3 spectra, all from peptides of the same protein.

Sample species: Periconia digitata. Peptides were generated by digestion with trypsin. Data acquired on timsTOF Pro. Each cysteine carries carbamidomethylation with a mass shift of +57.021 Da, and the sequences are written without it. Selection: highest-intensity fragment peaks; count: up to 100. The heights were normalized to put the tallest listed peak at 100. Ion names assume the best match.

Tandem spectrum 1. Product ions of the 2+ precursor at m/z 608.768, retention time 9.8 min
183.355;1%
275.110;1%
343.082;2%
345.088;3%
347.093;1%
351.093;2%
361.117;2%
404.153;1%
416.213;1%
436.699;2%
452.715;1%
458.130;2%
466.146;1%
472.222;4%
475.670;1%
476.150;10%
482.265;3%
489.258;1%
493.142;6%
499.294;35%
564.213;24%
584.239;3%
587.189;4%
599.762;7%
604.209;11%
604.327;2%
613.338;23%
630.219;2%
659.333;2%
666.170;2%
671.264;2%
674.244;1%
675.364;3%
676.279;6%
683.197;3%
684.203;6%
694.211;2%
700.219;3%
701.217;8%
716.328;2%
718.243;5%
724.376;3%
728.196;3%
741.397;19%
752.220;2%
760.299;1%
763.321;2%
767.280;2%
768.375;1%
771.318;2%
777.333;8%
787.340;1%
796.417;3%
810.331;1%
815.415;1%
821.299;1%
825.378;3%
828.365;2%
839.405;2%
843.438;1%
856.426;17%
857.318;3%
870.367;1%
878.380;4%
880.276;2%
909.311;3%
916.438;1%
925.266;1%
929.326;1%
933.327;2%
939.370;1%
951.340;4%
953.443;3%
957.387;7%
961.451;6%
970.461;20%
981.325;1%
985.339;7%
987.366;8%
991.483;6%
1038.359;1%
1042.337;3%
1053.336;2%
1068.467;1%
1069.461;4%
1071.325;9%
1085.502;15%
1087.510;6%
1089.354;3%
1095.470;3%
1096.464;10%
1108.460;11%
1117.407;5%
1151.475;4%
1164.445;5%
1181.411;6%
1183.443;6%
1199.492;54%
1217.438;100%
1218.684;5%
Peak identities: y4 499.29, y5 613.34, y6 741.40, y7 856.43, y8 970.46, y9 1085.50, b3 361.12, b4 476.15, b5 604.21, b6 718.24, b8 929.33, y4-NH3 482.27, y6-NH3 724.38, y7-NH3 839.41, y8-NH3 953.44, y9-NH3 1068.47, b4-H2O 458.13, b6-NH3 701.22, precursor-H2O 2+ 599.76
Suggested sequence: MDNDQNPNIR
Estimated probability: 99%
Next best: nothing close

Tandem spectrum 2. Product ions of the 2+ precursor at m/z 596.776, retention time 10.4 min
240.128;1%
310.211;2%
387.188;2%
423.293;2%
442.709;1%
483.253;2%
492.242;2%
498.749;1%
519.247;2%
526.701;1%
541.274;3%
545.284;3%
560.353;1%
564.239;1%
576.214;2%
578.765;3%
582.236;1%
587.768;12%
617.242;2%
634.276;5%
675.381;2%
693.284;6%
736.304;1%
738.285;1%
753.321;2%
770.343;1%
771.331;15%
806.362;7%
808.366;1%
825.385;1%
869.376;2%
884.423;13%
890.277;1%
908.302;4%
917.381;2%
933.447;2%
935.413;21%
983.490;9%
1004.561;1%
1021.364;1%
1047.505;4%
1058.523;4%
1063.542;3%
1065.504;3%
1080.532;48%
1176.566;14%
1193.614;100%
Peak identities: y4 564.24, y5 693.28, y6 806.36, y7 935.41, b3 387.19, b4-NH3 483.25, b7-H2O 869.38, precursor-H2O 2+ 587.77
Suggested sequence: EKELEEEMR
Estimated probability: 99%
Next best: nothing close
Likely also present: IPVLHDSNGNK, charge 2, m/z 597.31; its peaks: b3 310.21, b4 423.29, y5 519.25, b5 560.35, y6 634.28, b6 675.38, y7 771.33, y8 884.42, y9 983.49, y10 1080.53

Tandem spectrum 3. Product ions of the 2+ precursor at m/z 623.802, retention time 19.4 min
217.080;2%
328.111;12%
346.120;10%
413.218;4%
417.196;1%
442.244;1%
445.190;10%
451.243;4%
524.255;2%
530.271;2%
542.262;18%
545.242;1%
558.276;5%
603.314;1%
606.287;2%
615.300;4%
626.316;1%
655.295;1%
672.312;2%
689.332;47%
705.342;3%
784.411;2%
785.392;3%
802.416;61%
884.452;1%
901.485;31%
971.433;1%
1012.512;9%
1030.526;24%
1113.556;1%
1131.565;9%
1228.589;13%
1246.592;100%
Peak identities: y3 413.22, y4 542.26, y5 689.33, y6 802.42, y7 901.49, y7 2+ 451.24, y8 1030.53, y9 1131.57, b2 217.08, b3 346.12, b4 445.19, b5 558.28, b6 705.34, b8 971.43, y4-H2O 524.26, y5-NH3 672.31, y6-H2O 784.41, y6-NH3 785.39, y7-NH3 884.45, y7-H2O 2+ 442.24, y8-H2O 1012.51, y9-H2O 1113.56, b3-H2O 328.11, a4 417.20, precursor-NH3 2+ 615.30, precursor 1246.59
Suggested sequence: DTEVLFEHTR
Estimated probability: 99%
Next best: nothing close

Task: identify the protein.
Uncharacterized protein (PDIGIT_LOCUS988, A0A9W4U219).

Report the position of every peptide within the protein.
MDNDQNPNIR (74-83), EKELEEEMR (394-402), DTEVLFEHTR (485-494).

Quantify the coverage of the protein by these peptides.
5% of the protein: 29 of 551 residues.